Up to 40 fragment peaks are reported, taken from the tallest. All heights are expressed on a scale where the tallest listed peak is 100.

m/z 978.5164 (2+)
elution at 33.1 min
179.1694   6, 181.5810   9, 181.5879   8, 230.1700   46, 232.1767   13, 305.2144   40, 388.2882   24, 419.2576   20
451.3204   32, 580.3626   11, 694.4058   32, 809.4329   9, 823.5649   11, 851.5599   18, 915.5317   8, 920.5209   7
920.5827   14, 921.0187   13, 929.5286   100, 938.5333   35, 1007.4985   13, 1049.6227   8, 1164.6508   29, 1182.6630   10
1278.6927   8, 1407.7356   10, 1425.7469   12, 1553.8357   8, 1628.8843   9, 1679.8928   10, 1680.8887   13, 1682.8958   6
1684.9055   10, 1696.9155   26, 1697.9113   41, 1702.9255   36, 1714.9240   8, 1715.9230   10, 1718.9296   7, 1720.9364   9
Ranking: {"(+304.21)-NK(+304.21)S(+79.97)EDNEK(+304.21)": "99%"}
Modified residues: a TMTpro tag on the N-terminus, a TMTpro tag on K2, phosphorylation on S3 and a TMTpro tag on K8 | Mass error: -0.0 ppm | Explained intensity: 48% | Protein match: Uncharacterized protein (PF3D7_0212400, O96204) | Residues: 3179-3186 | Species: Plasmodium falciparum | Neutral mass: 1955.018 Da | Order not shown by the fragments: S3-E4
Assigned peaks: [(305.2144, "cleaved tag"), (419.2576, "b1"), (451.3204, "y1"), (580.3626, "y2"), (694.4058, "y3"), (809.4329, "y4"), (823.5649, "a2"), (851.5599, "b2"), (920.5827, "b3-H3PO4"), (929.5286, "prec-H3PO4^2"), (1007.4985, "y6-H3PO4"), (1049.6227, "b4-H3PO4"), (1164.6508, "b5-H3PO4"), (1278.6927, "b6-H3PO4"), (1407.7356, "b7-H3PO4")]

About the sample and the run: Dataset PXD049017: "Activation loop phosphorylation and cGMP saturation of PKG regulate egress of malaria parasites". In terms of species, the sample is from Plasmodium falciparum 3D7. The sample: strain: 3D7; material: schizonts; treatment: compound 2 for 2 h then washout for 15 min; extract: phosphopeptides (SMOAC TiO2 and Fe-NTA), high pH reversed-phase fraction; tmt mix: PKG-GFP control, pkg T695A and pkg T695E lines (rapamycin treated), 3 biological x 2 technical replicates; fraction: 4. The peptides come from proteins digested with trypsin. The peptide ions were fragmented by HCD; the mass spectrometer was Orbitrap Eclipse.